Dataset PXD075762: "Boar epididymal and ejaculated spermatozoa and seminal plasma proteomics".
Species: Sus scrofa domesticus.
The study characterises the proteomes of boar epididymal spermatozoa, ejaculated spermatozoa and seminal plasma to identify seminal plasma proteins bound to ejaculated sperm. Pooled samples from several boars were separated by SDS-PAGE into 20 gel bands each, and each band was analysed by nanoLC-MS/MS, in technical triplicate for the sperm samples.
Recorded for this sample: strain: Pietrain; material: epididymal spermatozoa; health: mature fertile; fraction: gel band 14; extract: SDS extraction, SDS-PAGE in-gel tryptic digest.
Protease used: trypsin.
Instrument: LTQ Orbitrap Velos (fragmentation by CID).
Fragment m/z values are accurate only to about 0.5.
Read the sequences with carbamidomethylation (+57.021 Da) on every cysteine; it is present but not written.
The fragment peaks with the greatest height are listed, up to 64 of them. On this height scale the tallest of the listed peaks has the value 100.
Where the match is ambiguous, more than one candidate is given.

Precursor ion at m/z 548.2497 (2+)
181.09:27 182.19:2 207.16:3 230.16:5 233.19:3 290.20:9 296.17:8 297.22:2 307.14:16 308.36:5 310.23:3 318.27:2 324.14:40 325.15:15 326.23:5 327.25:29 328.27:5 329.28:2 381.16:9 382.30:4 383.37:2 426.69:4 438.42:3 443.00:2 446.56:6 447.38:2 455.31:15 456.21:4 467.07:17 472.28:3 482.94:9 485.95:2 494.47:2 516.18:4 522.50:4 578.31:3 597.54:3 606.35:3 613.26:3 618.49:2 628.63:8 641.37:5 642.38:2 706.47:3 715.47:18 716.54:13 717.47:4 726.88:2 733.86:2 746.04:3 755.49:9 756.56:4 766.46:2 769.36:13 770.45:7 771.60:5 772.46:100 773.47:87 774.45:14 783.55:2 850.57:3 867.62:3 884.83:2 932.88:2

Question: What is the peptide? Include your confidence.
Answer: YCGPYKPPN
Reliability: 0.99

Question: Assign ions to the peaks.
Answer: y2 = 230.16 | y3 = 327.25 | y4 = 455.31 | y5 = 618.49 | y6 = 715.47 | y7 = 772.46 | y8++ = 467.07 | b2 = 324.14 | b3 = 381.16 | b5 = 641.37 | b6 = 769.36 | y7-NH3 = 755.49 | b2-NH3 = 307.14 | a2 = 296.17 | a5 = 613.26 | y4 M+1 = 456.21 | b5 M+1 = 642.38 | y7-NH3 M+1 = 756.56 | b6 M+1 = 770.45

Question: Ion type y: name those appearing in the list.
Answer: y2, y3, y4, y5, y6, y7 and y8.

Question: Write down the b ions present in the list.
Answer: b2, b3, b5 and b6.